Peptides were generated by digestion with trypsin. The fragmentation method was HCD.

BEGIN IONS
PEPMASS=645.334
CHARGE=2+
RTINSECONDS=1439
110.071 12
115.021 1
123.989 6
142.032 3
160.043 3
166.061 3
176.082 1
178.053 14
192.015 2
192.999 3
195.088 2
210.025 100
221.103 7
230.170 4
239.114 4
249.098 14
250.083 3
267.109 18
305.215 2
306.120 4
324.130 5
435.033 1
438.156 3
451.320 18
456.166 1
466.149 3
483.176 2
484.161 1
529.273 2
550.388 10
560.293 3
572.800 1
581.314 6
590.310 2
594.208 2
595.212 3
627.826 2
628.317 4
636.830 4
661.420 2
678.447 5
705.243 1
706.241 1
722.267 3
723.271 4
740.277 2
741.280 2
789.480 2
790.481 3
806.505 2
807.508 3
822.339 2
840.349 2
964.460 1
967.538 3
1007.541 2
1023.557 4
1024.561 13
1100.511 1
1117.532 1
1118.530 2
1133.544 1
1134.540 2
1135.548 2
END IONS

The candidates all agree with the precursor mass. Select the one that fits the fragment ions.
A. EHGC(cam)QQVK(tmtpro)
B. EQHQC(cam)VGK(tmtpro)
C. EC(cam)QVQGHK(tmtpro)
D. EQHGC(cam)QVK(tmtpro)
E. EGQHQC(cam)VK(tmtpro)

Choose A, EHGC(cam)QQVK(tmtpro). Looking at matched b and y ions, we get 9 for A, 1 for B, 1 for C, 4 for D and 3 for E.

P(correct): 99%
Peak labels: 451.320 = y(1), 267.109 = b(2), 249.098 = b(2)-18, 110.071 = immonium H, 550.388 = y(2), 324.130 = b(3), 678.447 = y(3), 306.120 = b(3)-18, 1023.557 = y(6), 239.114 = a(2), 466.149 = b(4)-18, 722.267 = b(6)-18, 807.508 = y(4) iso1, 594.208 = b(5)-18, 806.505 = y(4), 789.480 = y(4)-17, 661.420 = y(3)-17, 483.176 = internal HGC(cam)Q, 305.215 = cleaved tag, 740.277 = b(6), 484.161 = b(4), 456.166 = a(4)